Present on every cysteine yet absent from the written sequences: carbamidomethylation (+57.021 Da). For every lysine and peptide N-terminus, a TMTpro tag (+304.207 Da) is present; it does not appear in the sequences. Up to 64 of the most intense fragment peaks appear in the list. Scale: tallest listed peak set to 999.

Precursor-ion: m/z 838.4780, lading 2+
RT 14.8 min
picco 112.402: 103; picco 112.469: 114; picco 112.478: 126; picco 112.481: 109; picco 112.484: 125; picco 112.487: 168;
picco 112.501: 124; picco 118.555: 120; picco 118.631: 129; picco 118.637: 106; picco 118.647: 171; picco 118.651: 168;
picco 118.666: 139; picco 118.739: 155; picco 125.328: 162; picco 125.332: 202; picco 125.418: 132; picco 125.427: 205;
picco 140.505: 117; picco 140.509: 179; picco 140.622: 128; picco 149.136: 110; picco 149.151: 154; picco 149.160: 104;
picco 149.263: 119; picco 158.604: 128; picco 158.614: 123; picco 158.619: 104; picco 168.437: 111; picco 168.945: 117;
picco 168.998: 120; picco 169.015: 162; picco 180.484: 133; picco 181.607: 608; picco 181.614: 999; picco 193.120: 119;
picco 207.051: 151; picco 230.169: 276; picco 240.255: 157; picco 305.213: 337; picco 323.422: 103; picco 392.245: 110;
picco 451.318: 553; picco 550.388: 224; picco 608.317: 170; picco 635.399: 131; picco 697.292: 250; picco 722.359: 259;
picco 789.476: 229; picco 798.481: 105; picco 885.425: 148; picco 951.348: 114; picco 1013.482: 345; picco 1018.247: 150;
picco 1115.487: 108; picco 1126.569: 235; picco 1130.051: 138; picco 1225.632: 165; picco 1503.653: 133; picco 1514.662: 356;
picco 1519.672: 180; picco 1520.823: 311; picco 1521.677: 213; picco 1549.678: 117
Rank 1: SSENYQIVK
Conf.: high
Also possible: n/a
Mods: only the fixed ones
Calculated monoisotopic mass: 1674.9438 Da
Precursor mass error: -1.4 ppm
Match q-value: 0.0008
Protein: Inositol 1,4,5-trisphosphate-gated calcium channel ITPR3 (ITPR3, Q14573)
Location: 1165-1173
Order taken from the database: S2-E3
Ion assignments: tag ion at 305.213, b1 at 392.245, y1 at 451.318, y2 at 550.388, b3 at 608.317, b4 at 722.359, b5 at 885.425, b6 at 1013.482, b7 at 1126.569, b8 at 1225.632

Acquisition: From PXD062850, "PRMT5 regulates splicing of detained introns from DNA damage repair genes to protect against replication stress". The sample is from Homo sapiens. The sample: material: Merkel cell carcinoma cells. The protein sample was treated with trypsin for digestion. Instrument = Orbitrap Eclipse; fragmentation = HCD.